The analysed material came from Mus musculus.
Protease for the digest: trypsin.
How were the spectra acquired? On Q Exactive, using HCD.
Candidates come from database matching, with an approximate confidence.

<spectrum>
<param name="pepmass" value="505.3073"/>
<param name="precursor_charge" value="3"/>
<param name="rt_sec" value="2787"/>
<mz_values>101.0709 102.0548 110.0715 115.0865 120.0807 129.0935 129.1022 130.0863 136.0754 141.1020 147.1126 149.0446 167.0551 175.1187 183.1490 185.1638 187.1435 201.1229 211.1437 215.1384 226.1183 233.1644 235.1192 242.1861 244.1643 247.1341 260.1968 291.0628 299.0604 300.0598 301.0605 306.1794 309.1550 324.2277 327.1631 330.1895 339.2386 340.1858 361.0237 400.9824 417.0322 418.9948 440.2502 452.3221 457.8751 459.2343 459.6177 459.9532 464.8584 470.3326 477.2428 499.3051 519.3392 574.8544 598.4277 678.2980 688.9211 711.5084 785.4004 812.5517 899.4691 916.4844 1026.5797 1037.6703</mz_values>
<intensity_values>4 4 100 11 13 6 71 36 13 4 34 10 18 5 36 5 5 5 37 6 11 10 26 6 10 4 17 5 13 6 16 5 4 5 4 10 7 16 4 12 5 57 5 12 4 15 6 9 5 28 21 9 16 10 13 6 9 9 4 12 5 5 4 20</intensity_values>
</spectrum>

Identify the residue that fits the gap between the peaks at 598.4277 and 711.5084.
A difference of 113.0807 is observed; it matches leucine or isoleucine (L/I), residue mass 113.0841.

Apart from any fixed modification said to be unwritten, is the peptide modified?
No.

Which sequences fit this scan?
HPLEPQTIKPILK
Match probability: 99%

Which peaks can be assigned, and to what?
101.0709 immonium Q; 102.0548 immonium E; 110.0715 immonium H; 129.1022 y1-H2O; 130.0863 y1-NH3; 147.1126 y1; 183.1490 int. PL-CO; 187.1435 y3++; 211.1437 int. PL; 215.1384 int. TI; 226.1183 int. PQ; 235.1192 b2; 242.1861 y2-H2O; 260.1968 y2; 309.1550 int. PQT-H2O; 324.2277 int. PIL; 327.1631 int. PQT; 330.1895 b3-H2O; 339.2386 int. IKP; 340.1858 int. PLE; 440.2502 int. PQTI; 452.3221 y4-H2O; 459.2343 b4-H2O; 459.6177 y12+++; 459.9532 y12+++ M+1; 470.3326 y4; 477.2428 b4; 499.3051 prec-H2O+++; 519.3392 y9++; 574.8544 y10-H2O++; 598.4277 y5; 688.9211 y12++; 711.5084 y6; 785.4004 b7-H2O; 812.5517 y7; 899.4691 b8-NH3; 916.4844 b8; 1026.5797 b9-H2O; 1037.6703 y9